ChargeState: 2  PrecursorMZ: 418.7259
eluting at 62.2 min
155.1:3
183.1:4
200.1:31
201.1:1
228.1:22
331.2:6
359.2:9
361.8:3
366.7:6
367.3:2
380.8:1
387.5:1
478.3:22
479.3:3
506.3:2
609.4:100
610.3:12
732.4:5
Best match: NIMFGVR
Probability correct: 99%
Modifications: none | Formula: C37H61N11O9S | Intensity explained: 87% | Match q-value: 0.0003 | Protein match: transketolase (tktA, Q600M4)
Assigned peaks:
- a2, 200.1
- b2, 228.1
- b3, 359.2
- y6++, 361.8
- y4, 478.3
- y4 isotope, 479.3
- b4, 506.3
- y5, 609.4
- y5 isotope, 610.3

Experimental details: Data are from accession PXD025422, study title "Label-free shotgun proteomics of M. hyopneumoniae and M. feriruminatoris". Species listed for the study: Mesomycoplasma hyopneumoniae 232 and Mycoplasma feriruminatoris. The sample: strain: 232; material: cells; medium: Hayflick medium without glucose with 0.5% sodium pyruvate; time: 48 h growth. The digest was prepared with trypsin. The spectra come from LTQ Orbitrap Velos, and fragmentation was by CID. Expect fragment mass errors of up to 0.5 m/z.